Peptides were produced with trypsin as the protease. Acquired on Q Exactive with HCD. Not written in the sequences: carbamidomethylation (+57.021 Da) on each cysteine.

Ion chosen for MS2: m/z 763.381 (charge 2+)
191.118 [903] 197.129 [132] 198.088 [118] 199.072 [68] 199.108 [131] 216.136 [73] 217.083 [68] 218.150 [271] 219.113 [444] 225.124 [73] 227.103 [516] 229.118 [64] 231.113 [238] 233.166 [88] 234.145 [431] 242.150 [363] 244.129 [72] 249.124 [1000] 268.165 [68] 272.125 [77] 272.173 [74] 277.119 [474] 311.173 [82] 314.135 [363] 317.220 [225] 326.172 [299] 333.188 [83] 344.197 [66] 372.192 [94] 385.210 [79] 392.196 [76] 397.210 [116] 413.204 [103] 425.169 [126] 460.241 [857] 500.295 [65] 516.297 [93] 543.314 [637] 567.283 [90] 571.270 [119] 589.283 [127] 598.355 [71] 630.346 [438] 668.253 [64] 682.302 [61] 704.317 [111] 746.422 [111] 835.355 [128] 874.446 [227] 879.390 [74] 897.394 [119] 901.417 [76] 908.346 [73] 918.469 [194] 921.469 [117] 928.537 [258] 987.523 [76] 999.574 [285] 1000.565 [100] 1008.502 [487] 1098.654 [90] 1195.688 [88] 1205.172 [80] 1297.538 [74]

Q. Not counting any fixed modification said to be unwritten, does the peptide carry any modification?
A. Modifications to report: none.

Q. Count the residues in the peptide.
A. 13 amino acid residues.

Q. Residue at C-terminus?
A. K = lysine.

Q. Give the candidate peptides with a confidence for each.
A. EFLQSYQSPEVAK
Probability: 90%
Also possible: EFIQSYQSPEVAK 5%
Mass alone cannot separate the I and L versions.

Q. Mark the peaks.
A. y(2) 218.15; a(2) 249.12; b(2) 277.12; internal SPE 314.14; y(3) 317.22; internal PEV 326.17; b(3)-H2O 372.19; internal PEVA 397.21; internal SPEV 413.20; y(5) 543.31; y(6) 630.35; b(7)-NH3 879.39; y(8) 921.47; y(9) 1008.50

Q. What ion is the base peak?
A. m/z 249.124 is labelled a(2), which refers to the first 2 residues (EF), charge 1+, minus CO.

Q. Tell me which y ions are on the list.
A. y2, y3, y5, y6, y8 and y9.

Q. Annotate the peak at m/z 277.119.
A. The ion b(2) accounts for m/z 277.119: the first 2 residues (EF), charge 1+.

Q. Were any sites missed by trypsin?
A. The peptide contains none.